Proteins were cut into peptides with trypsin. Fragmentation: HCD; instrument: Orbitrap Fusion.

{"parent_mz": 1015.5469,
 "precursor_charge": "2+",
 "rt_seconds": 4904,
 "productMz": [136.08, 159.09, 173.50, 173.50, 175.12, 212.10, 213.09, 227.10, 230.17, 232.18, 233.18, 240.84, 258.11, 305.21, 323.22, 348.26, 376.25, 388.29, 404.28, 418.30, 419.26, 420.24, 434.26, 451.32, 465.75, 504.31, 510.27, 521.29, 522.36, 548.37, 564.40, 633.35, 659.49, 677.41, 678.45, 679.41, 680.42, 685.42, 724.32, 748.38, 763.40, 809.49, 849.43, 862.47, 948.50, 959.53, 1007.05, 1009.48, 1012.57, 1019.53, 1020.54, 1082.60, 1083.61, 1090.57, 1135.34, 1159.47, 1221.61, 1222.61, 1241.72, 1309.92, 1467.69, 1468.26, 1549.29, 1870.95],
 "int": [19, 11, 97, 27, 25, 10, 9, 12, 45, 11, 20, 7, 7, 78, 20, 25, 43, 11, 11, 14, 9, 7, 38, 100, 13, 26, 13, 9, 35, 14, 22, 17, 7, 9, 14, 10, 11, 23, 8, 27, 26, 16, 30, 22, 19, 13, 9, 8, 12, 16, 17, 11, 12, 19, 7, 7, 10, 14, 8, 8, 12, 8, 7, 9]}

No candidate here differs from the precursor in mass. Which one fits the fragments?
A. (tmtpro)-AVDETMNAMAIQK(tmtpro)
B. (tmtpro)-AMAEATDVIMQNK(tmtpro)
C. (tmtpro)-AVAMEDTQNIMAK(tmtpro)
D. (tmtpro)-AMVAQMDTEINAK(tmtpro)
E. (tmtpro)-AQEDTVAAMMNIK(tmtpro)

E, that is, (tmtpro)-AQEDTVAAMMNIK(tmtpro). Ion types: b and y; matched: 2 for A, 2 for B, 3 for C, 3 for D and 14 for E.

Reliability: 99%
Fragment assignments: 451.32 -> y1, 305.21 -> intact tag, 376.25 -> b1, 849.43 -> b5, 748.38 -> b4, 504.31 -> b2, 348.26 -> a1, 564.40 -> y2, 1090.57 -> b8, 948.50 -> b6, 633.35 -> b3, 1020.54 -> b7 isotope, 809.49 -> y4, 1019.53 -> b7, 678.45 -> y3, 1222.61 -> b9 isotope, 1083.61 -> y7 isotope, 1082.60 -> y7, 1221.61 -> b9